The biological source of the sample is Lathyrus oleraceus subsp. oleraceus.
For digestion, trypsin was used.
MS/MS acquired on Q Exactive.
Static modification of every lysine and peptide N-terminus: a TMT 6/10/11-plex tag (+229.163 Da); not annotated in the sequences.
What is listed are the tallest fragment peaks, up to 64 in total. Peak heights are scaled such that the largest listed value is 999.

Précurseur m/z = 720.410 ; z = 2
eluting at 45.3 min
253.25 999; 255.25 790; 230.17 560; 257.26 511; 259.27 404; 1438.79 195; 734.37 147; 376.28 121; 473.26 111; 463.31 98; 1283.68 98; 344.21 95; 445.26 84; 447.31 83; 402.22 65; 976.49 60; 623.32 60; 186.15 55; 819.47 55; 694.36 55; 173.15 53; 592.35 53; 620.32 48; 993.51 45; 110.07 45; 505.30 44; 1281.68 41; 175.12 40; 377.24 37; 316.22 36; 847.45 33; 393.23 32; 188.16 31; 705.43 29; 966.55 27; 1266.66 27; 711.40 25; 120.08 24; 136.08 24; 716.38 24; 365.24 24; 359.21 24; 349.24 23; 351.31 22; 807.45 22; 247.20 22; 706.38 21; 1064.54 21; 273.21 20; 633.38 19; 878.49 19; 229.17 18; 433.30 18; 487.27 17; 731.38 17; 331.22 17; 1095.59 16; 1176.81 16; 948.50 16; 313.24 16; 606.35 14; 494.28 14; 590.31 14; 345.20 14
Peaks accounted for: 136.08 [Y immonium]; 230.17 [intact tag]; 365.24 [a1]; 376.28 [y1]; 393.23 [b1]; 447.31 [y2]; 494.28 [b2]; 623.32 [b3]; 633.38 [y4]; 694.36 [b4]; 711.40 [precursor-H2O++]; 807.45 [b5]; 878.49 [b6]; 993.51 [b7]; 1064.54 [b8]
Rank 1: YTEALADAK 90%
Explained intensity: 19%
Cleavages seen: 8 of 8
Organism: Pisum sativum
Neutral mass: 1438.805 Da
Apparently also in the isolation window: NEFNLESK, 2+, precursor 719.90. Ions: 463.31 [y2]; 473.26 [b2]; 592.35 [y3]; 620.32 [b3]; 705.43 [y4]; 734.37 [b4]; 819.47 [y5]; 847.45 [b5]; 966.55 [y6]; 976.49 [b6]; 1095.59 [y7]